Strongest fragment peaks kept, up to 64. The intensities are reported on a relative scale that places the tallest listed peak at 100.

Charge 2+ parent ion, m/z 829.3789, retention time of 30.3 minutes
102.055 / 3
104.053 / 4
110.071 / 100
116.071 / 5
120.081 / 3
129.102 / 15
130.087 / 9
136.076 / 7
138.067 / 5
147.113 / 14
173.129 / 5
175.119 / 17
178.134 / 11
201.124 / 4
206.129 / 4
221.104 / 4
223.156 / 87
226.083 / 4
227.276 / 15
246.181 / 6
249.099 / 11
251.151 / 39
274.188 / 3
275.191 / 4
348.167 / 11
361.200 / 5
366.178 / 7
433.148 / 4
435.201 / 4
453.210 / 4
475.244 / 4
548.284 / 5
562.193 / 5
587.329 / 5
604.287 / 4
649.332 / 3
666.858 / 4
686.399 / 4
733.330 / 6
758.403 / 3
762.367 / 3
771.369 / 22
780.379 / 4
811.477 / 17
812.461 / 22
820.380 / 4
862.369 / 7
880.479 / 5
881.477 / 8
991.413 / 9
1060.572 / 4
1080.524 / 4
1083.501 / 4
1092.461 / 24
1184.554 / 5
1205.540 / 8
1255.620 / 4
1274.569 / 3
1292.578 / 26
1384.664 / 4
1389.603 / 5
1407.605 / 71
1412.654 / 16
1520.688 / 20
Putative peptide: HIDSLTEEEENWR
Probability: 99%
Next best: none
Mods: none | Explained intensity: 64% | Bond coverage: 12 of 12 | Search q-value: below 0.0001
Fragment annotation:
102.06,imm(E)
110.07,imm(H)
173.13,int. SL-CO
175.12,y1
201.12,int. SL
223.16,a2
251.15,b2
348.17,b3-H2O
361.20,y2
366.18,b3
435.20,b4-H2O
453.21,b4
475.24,y3
548.28,b5-H2O
604.29,y4
649.33,b6-H2O
733.33,y5
862.37,y6
991.41,y7
1092.46,y8
1205.54,y9
1274.57,y10-H2O
1292.58,y10
1389.60,y11-H2O
1407.61,y11
1520.69,y12

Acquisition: The digesting enzyme was trypsin. Note that fragmentation was by HCD.